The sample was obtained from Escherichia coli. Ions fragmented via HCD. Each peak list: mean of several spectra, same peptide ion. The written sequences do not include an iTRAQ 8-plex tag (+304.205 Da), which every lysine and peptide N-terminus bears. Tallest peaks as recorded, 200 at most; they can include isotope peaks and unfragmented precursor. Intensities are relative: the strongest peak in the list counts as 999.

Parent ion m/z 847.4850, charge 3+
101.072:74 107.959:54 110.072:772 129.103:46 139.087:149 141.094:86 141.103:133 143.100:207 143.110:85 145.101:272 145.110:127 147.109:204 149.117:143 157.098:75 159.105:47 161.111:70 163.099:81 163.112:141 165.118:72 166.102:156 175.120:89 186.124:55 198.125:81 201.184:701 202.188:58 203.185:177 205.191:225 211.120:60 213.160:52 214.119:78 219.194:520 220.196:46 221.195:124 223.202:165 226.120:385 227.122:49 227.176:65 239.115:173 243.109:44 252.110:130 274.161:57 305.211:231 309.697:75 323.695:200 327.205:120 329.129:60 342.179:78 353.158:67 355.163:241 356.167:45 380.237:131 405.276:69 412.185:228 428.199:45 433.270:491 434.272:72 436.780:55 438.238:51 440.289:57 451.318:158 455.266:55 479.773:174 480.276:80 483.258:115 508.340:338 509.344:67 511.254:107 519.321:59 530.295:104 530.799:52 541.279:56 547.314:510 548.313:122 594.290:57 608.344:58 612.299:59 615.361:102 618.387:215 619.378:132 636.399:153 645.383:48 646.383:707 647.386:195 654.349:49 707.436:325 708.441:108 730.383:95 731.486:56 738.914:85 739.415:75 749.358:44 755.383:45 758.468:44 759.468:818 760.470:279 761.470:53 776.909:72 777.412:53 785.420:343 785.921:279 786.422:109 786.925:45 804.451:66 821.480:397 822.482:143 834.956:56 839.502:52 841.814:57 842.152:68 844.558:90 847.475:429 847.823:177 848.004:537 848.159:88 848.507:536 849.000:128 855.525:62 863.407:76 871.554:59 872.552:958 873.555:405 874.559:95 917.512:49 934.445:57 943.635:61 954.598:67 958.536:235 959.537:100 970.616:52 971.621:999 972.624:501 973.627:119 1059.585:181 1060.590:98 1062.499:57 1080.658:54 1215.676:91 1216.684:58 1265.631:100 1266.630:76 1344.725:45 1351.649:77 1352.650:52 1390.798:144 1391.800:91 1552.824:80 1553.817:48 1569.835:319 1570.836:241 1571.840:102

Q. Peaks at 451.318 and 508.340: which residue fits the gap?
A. The spacing comes out at 57.022. That corresponds to glycine (G), residue mass 57.021.

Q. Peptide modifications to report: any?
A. No.

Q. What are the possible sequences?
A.
1. QNVLLVPQEGVTHNAQGK [99%]

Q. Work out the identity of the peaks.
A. 971.621: b6 | 872.552: b5 | 759.468: b4 | 110.072: imm(H) | 646.383: b3 | 547.314: b2 | 972.624: b6 iso1 | 433.270: b1 | 847.475: p 3+ | 873.555: b5 iso1 | 821.480: y5 | 226.120: int PQ | 785.420: y12 2+ | 508.340: y2 | 707.436: y4 | 1569.835: y12 | 785.921: y12 2+ iso1 | 760.470: b4 iso1 | 355.163: int PQE | 1570.836: y12 iso1 | 958.536: y6 | 305.211: cleaved tag | 412.185: int PQEG | 618.387: a3 | 647.386: b3 iso1 | 1059.585: y7 | 847.823: p 3+ iso1 | 479.773: y6 2+ | 239.115: int TH | 451.318: y1 | 636.399: y3 | 822.482: y5 iso1 | 619.378: y3-NH3 | 252.110: int HN | 548.313: b2 iso1 | 327.205: int NVL | 973.627: b6 iso2 | 786.422: y12 2+ iso2 | 708.441: y4 iso1 | 511.254: int PQEGV | 530.295: y7 2+ | 1571.840: y12 iso2 | 959.537: y6 iso1 | 1060.590: y7 iso1 | 874.559: b5 iso2 | 1215.676: y9 | 844.558: a5 | 848.159: p 3+ iso2 | 198.125: int PQ-CO | 480.276: y6 2+ iso1 | 214.119: int NV | 157.098: int GV | 101.072: imm(Q) | 776.909: y12-NH3 2+ | 434.272: b1 iso1 | 405.276: a1 | 842.152: p-NH3 3+ iso1 | 509.344: y2 iso1 | 353.158: int THN | 954.598: b6-NH3 | 804.451: y5-NH3 | 227.176: int LL | 855.525: b5-NH3 | 943.635: a6 | 211.120: int TH-CO | 519.321: a2 | 612.299: int PQEGVT | 1216.684: y9 iso1 | 608.344: y9 2+ | 440.289: int NVLL | 841.814: p-NH3 3+ | 834.956: y13 2+ | 186.124: int NV-CO | 761.470: b4 iso2 | 777.412: y12-NH3 2+ iso1 | 213.160: int VL | 530.799: y7 2+ iso1 | 917.512: b14 2+ | 227.122: int PQ iso1 | 129.103: int GV-CO | 356.167: int PQE iso1 | 1344.725: y10 | 786.925: y12 2+ iso3